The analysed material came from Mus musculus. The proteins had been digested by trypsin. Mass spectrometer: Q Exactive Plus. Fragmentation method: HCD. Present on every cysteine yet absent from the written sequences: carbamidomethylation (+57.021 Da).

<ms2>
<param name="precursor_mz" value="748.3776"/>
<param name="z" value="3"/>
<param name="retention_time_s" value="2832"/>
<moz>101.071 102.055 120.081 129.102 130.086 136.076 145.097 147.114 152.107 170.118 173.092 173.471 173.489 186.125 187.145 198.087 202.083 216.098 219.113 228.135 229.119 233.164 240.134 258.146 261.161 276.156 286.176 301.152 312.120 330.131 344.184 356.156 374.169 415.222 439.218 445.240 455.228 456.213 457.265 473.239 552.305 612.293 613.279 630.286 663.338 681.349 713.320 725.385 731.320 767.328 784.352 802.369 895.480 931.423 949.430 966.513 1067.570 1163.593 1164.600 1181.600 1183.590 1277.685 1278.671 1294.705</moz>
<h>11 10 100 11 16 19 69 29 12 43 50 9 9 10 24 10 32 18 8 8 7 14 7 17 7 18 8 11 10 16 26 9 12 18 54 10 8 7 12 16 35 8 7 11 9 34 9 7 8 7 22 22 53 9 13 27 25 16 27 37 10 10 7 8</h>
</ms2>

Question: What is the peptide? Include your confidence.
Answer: TASNVEEAFINTAK[hydroxyisobutyryl]EIYEK [90%]

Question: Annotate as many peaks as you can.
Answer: y1 = 147.114, y2 = 276.156, y3 = 439.218, y4 = 552.305, y5 = 681.349, y6 = 895.480, y7 = 966.513, y8 = 1067.570, y9 = 1181.600, y10 = 1294.705, b2 = 173.092, b4 = 374.169, b5 = 473.239, b7 = 731.320, b8 = 802.369, b9 = 949.430, y1-H2O = 129.102, y1-NH3 = 130.086, y2-H2O = 258.146, y5-H2O = 663.338, y9-H2O = 1163.593, y9-NH3 = 1164.600, y10-NH3 = 1277.685, b4-H2O = 356.156, b5-H2O = 455.228, b5-NH3 = 456.213, b7-H2O = 713.320, b8-H2O = 784.352, b9-H2O = 931.423, a2 = 145.097, a5 = 445.240, internal-NT-H2O = 198.087, internal-SN = 202.083, internal-NT = 216.098, internal-AF = 219.113, internal-IN = 228.135, internal-VE = 229.119, internal-FI-CO = 233.164, internal-FI = 261.161, internal-AK[hydroxyisobutyryl] = 286.176, internal-SNV = 301.152, internal-EEA-H2O = 312.120, internal-EEA = 330.131, internal-K[hydroxyisobutyryl]E = 344.184, internal-AK[hydroxyisobutyryl]E = 415.222, internal-K[hydroxyisobutyryl]EI = 457.265, imm. E = 102.055, imm. F = 120.081, imm. Y = 136.076

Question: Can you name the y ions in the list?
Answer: y1, y2, y3, y4, y5, y6, y7, y8, y9 and y10.

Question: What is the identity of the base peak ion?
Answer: m/z 120.081 is labelled imm. F, which refers to the immonium ion of phenylalanine.